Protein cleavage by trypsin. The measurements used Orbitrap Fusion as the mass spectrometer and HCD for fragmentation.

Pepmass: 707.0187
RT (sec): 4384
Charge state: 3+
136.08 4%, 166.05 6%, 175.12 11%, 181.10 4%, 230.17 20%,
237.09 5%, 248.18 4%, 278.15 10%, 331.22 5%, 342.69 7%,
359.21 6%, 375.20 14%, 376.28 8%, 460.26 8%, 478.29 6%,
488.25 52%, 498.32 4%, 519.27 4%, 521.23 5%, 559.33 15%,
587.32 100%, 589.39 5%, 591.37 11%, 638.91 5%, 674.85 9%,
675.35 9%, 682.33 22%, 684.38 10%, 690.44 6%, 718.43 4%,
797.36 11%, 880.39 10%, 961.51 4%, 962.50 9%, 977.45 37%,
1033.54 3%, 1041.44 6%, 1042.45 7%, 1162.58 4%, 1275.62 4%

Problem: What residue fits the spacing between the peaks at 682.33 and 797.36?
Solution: For a gap of 115.03, the match is aspartate (D), with residue mass 115.03.

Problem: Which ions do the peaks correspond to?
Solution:
mz,ion
136.08,imm Y
175.12,y1
230.17,whole tag
331.22,a1
359.21,b1
460.26,a2
488.25,b2
519.27,y4
521.23,y8^2
559.33,a3
587.32,b3
682.33,y5
684.38,b4
797.36,y6
880.39,y7-64
961.51,b7-18
977.45,y8-64
1041.44,y8
1042.45,y8 M+1

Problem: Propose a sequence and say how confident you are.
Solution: [+229.1629]-EEVPPPTVPM[+15.9949]DYSWAR
Chance of being right: 99%

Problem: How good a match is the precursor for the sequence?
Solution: Theoretical m/z 707.0171; mass error +2.3 ppm.

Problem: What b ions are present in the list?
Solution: b1, b2, b3 and b4.